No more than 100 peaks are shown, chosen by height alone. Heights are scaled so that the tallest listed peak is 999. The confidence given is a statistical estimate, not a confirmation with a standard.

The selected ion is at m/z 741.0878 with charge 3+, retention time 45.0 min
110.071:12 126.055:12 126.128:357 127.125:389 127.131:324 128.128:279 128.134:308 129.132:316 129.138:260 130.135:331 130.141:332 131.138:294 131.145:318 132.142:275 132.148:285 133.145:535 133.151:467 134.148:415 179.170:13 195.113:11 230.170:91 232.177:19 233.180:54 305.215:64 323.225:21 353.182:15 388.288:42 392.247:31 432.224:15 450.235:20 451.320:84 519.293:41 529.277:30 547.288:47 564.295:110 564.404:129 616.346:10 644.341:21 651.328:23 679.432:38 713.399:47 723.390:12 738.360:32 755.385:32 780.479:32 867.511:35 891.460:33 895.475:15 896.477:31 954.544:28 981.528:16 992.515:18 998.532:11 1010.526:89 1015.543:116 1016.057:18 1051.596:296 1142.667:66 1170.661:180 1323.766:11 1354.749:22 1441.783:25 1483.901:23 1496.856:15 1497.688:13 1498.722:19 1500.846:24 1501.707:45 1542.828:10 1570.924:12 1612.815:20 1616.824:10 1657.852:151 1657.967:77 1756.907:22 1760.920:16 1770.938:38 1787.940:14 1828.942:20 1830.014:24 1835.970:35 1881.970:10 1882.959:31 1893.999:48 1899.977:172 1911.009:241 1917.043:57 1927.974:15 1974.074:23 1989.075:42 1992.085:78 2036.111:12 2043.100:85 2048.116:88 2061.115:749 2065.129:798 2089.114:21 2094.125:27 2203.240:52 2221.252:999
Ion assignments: [(126.128, "tag reporter"), (127.125, "tag reporter"), (127.131, "tag reporter"), (128.128, "tag reporter"), (128.134, "tag reporter"), (129.132, "tag reporter"), (129.138, "tag reporter"), (130.135, "tag reporter"), (130.141, "tag reporter"), (131.138, "tag reporter"), (131.145, "tag reporter"), (132.142, "tag reporter"), (132.148, "tag reporter"), (133.145, "tag reporter"), (133.151, "tag reporter"), (134.148, "tag reporter"), (305.215, "cleaved tag"), (392.247, "b1+"), (451.320, "y1+"), (564.295, "b3+"), (564.404, "y2+"), (651.328, "b4+"), (679.432, "y3+"), (738.360, "b5+"), (780.479, "y4+"), (867.511, "y5+"), (954.544, "y6+"), (1051.596, "y7+"), (1142.667, "a6+"), (1170.661, "b6+"), (1354.749, "b8+"), (1441.783, "b9+"), (1483.901, "y8+"), (1542.828, "b10+"), (1570.924, "y9+"), (1657.852, "b11+"), (1657.967, "y10+"), (1770.938, "b12+"), (1830.014, "y12+"), (2221.252, "precursor+")]
ID: (+304.21)-SGN(+0.98)SSK(+304.21)PSSTDLK(+304.21) [98%]
PTMs: a TMTpro tag on the N-terminus, deamidation on N3, a TMTpro tag on K6 and a TMTpro tag on K13
Monoisotopic mass: 2220.2419 Da
Precursor error: -0.2 ppm
Cleavages seen: 11 of 12
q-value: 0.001
Observed mass: 2220.242 Da

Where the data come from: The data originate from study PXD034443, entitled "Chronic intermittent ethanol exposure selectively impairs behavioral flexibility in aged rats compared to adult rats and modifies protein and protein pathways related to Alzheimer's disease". Species of origin: Rattus norvegicus. Recorded for this sample: material: hippocampus; time: young adult (8 weeks old at start); tmt mix: ethanol gavage and water gavage rats; fraction: 3. Enzyme: trypsin. The instrument in this experiment was Q Exactive HF.